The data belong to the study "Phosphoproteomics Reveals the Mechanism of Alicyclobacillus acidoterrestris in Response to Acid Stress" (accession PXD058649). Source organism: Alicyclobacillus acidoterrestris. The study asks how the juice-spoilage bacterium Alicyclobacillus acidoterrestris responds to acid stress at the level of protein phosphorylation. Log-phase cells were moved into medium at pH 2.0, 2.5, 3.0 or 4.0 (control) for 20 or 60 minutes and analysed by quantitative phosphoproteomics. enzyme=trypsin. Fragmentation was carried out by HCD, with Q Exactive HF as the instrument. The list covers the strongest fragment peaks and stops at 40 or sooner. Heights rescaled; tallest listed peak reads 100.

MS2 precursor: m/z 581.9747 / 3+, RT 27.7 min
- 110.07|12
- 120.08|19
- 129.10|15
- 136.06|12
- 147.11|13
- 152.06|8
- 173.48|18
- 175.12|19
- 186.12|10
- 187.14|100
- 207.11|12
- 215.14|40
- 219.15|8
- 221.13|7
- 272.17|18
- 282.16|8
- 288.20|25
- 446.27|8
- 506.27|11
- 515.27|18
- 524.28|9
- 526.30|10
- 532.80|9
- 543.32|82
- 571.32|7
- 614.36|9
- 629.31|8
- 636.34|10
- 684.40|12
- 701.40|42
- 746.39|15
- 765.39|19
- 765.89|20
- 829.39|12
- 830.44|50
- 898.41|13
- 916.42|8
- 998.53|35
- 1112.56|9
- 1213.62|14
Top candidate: TLMGKTNPAESAPGTIR (secure)
Mods: none; Formula: C73H126N22O25S; Calculated mass: 1742.8985 Da; Mass error: +2.1 ppm; Bond coverage: 11 of 16; Protein's organism: Alicyclobacillus acidoterrestris
Ion assignments: 187.14 a2, 543.32 y5, 830.44 y8, 701.40 y7, 215.14 b2, 998.53 y10, 288.20 y2, 765.89 y15^2 isotope, 765.39 y15^2, 175.12 y1, 272.17 y5^2, 746.39 b7, 1213.62 y12, 526.30 y5-17, 186.12 y3-18^2, 1112.56 y11, 614.36 y6, 446.27 y4